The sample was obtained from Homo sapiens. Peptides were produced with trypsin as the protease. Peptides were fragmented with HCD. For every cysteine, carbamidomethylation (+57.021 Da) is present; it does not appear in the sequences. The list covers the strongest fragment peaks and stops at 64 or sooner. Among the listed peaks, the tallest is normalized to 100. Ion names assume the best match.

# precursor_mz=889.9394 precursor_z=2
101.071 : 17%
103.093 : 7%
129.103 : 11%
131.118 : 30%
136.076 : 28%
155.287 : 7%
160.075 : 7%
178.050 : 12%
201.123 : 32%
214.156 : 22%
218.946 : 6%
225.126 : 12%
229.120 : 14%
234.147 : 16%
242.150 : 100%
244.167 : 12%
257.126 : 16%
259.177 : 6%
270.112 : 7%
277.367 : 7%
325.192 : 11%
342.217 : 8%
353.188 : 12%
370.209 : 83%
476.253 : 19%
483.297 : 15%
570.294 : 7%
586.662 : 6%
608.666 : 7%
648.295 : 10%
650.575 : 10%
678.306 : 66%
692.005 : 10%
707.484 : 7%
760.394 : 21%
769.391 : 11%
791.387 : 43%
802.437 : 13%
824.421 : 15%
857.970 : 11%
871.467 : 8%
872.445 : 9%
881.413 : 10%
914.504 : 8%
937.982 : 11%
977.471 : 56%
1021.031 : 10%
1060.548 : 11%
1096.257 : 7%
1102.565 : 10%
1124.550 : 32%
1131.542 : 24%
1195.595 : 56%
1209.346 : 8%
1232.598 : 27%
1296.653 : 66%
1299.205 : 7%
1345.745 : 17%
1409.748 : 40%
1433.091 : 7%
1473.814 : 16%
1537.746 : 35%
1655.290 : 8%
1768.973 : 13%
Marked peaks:
234.147  y2
476.253  y4
678.306  y6
791.387  y7
977.471  y8
1537.746  y13
242.150  b2
370.209  b3
483.297  b4
129.103  y1-18
1131.542  y10-64
1232.598  y11-64
225.126  b2-17
353.188  b3-17
214.156  a2
342.217  a3
881.413  precursor-17^2
101.071  immonium Q
ID: LQQLTAM(+15.99)WLSDNQSK (confidence 0.99)
Elemental formula: C76H123N21O26S; Calculated monoisotopic mass: 1777.8669 Da; Explained intensity: 46%; Bonds covered: 8 of 14; Protein match: Erbin (ERBIN, Q96RT1); Species: Homo sapiens